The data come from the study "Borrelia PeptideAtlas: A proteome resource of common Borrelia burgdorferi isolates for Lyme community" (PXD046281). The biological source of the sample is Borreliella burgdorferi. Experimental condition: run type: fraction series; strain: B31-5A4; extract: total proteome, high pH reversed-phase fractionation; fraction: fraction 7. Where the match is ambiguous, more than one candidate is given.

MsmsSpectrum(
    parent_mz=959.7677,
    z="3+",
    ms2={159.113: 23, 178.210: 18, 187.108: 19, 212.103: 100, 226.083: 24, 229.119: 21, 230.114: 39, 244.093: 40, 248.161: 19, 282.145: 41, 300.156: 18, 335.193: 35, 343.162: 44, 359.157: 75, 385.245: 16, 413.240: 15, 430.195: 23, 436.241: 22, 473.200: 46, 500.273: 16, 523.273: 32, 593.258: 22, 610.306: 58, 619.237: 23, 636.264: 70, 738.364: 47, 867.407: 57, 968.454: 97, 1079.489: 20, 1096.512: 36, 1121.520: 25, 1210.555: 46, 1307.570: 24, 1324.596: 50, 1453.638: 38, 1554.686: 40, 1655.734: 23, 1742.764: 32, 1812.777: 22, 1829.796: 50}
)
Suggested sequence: [Acetyl]-SVEN[Deamidated]YPTTISSTTENNQTEQSSTSTK (prob. 99%)
Elemental formula: C116H185N31O54; Monoisotopic mass: 2876.2683 Da; Backbone bonds with an ion: 18 of 25; Observed mass: 2876.281 Da; Order taken from the database: S1-V2, E3-Y5, P6-I9, T25-K26
Fragment assignments: 212.103 (internal QT-H2O) | 226.083 (internal EN-H2O) | 229.119 (b2) | 230.114 (internal QT) | 244.093 (internal EN) | 248.161 (y2) | 282.145 (internal PTT-H2O) | 300.156 (internal PTT) | 335.193 (y3) | 359.157 (internal QTE) | 413.240 (internal PTTI) | 436.241 (y4) | 473.200 (internal NQTE) | 500.273 (internal PTTIS) | 523.273 (y5) | 610.306 (y6) | 738.364 (y7) | 867.407 (y8) | 968.454 (y9) | 1079.489 (y10-NH3) | 1096.512 (y10) | 1121.520 (y21++) | 1210.555 (y11) | 1307.570 (y12-NH3) | 1324.596 (y12) | 1453.638 (y13) | 1554.686 (y14) | 1655.734 (y15) | 1742.764 (y16) | 1812.777 (y17-NH3) | 1829.796 (y17)